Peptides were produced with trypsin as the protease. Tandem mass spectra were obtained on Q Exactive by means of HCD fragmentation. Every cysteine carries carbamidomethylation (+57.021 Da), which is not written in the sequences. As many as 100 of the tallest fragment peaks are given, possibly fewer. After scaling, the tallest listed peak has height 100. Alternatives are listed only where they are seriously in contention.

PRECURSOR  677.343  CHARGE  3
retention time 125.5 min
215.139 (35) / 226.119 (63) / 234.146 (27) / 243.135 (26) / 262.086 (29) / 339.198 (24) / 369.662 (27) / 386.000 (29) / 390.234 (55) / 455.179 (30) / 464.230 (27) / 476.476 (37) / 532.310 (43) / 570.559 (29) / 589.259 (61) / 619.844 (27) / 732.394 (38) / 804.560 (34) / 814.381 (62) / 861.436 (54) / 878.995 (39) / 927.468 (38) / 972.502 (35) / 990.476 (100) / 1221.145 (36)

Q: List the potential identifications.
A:
1. TCVDLPQLLEEAEAAGVSK [very strong]

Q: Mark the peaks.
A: y2 (234.146) | y4 (390.234) | y6 (532.310) | y8 (732.394) | y9 (861.436) | y10 (990.476) | b2 (262.086) | b7 (814.381) | b8 (927.468) | LE-CO internal (215.139) | PQ internal (226.119) | LE internal (243.135)

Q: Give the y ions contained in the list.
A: y2, y4, y6, y8, y9 and y10.

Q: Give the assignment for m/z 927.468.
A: The ion at m/z 927.468 is b8, corresponding to the first 8 residues (TCVDLPQL), charge 1+.

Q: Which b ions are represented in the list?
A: b2, b7 and b8.